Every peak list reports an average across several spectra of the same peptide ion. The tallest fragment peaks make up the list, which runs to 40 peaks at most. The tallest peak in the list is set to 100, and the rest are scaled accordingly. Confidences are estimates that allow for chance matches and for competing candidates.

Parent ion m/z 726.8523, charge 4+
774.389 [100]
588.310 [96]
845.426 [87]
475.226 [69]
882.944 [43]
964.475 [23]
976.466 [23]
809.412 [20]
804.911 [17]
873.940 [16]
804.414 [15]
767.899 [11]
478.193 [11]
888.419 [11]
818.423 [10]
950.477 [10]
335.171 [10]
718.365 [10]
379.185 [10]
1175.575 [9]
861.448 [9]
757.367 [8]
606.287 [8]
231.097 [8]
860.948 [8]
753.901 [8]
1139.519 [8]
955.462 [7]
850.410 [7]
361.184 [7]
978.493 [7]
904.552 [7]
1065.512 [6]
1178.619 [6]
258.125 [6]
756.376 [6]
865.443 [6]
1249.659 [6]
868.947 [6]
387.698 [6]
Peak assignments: 361.184 [y3]; 478.193 [b5]; 606.287 [b6]; 850.410 [b8]; 1178.619 [b11]; 1249.659 [b12]; 718.365 [b14(2+)]; 767.899 [b15(2+)]; 818.423 [b16(2+)]; 882.944 [b17(2+)]; 964.475 [b18(2+)]; 1065.512 [b20(2+)]; 757.367 [y6-H2O]; 379.185 [y6-H2O(2+)]; 809.412 [b16-H2O(2+)]; 873.940 [b17-H2O(2+)]; 955.462 [b18-H2O(2+)]
Candidate: AAGYDKPFKTVAEGVTEYMAWLN(deam)RDA
Conf.: fairly confident
Alternative assignments: none found
Formula: C131H194N32O41S; Theoretical neutral mass: 2903.3800 Da

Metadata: Biological source: Escherichia coli. The experiment used HCD for fragmentation.